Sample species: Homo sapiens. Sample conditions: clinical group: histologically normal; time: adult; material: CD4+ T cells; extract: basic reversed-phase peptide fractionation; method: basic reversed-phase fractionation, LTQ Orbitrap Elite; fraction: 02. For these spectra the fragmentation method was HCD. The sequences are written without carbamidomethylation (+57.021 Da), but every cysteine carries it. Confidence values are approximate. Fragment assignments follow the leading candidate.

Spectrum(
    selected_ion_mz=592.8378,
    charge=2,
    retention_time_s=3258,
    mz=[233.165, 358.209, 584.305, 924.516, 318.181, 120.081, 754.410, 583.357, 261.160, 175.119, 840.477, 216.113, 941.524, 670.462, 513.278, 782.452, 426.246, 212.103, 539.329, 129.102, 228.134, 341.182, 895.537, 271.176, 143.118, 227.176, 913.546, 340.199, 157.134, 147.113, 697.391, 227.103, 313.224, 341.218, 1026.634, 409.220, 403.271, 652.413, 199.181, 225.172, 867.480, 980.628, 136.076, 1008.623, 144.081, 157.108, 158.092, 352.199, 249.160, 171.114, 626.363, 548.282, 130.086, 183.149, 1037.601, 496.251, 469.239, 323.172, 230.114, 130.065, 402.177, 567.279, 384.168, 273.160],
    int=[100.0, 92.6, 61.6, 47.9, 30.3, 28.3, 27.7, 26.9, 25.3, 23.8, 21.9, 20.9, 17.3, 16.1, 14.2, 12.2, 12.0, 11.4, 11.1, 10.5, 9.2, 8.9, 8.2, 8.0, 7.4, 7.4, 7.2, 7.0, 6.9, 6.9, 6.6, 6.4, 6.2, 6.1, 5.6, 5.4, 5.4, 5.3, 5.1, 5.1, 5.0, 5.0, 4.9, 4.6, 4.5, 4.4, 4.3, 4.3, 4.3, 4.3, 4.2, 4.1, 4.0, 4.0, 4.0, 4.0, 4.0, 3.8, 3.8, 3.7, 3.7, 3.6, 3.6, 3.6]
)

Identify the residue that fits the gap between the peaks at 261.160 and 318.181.
Taking the difference yields 57.021, in agreement with glycine (G), residue mass 57.021.

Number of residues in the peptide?
It has 11 residues.

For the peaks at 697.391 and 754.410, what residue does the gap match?
A residue mass of 57.021, that of glycine (G), matches the observed gap of 57.019.

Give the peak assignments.
immonium F 120.08
y1-H2O 129.10
y1-NH3 130.09
int IG-CO 143.12
y1 147.11
int IG 171.11
int PN 212.10
int PE 227.10
int GIG 228.13
a2 233.17
b2 261.16
b3 318.18
y3-H2O 340.20
y3-NH3 341.18
int IGIG 341.22
y3 358.21
y4-H2O 469.24
y5-NH3 567.28
b6-H2O 583.36
y5 584.31
y6 697.39
y7 754.41
b9 924.52
y10 1037.60

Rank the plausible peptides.
FIGIGLPEPNK
Assignment confidence: 99%

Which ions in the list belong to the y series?
y1, y3, y5, y6, y7 and y10.

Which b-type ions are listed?
b2, b3 and b9.